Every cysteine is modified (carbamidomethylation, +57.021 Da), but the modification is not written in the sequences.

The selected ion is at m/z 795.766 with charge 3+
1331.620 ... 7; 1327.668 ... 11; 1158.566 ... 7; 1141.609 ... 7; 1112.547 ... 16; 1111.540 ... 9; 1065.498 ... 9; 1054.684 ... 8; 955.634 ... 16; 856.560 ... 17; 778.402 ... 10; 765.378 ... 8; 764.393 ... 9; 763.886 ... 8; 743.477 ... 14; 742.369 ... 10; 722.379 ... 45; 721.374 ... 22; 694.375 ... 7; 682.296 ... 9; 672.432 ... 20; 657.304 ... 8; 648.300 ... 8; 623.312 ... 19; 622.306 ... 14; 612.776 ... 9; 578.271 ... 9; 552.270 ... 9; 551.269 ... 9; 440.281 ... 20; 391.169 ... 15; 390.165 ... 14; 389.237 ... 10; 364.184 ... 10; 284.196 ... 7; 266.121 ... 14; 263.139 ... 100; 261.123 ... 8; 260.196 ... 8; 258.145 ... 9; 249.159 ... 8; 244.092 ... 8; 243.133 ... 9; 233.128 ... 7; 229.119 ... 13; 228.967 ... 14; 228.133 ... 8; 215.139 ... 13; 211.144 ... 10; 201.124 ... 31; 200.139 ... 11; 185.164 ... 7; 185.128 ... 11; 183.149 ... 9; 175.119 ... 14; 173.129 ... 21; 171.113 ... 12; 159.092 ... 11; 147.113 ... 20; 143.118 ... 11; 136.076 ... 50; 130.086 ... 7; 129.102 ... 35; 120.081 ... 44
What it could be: {"KAQDAEVGDGTTSAVVLAGLLLEK": "90%"}
Modified residues: none; Formula: C103H177N27O37; Explained intensity: 22%; Cleavages seen: 9 of 23; Observed mass: 2384.276 Da
Annotation:
147.113	y1+
389.237	y3+
672.432	y6+
743.477	y7+
856.560	y8+
955.634	y9+
1054.684	y10+
200.139	b2+
742.369	b7+
1331.620	b14+
765.378	b16++
129.102	y1-H2O+
130.086	y1-NH3+
258.145	y2-H2O+
578.271	b12-H2O++
657.304	b14-H2O++

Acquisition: The sample: organism: Metallosphaera javensis and Candidatus Micrarchaeota ARM-1; material: whole cells; treatment: co-culture with symbiont ARM-1. Digested with trypsin. MS2 spectra: HCD, acquired on Orbitrap Exploris 480.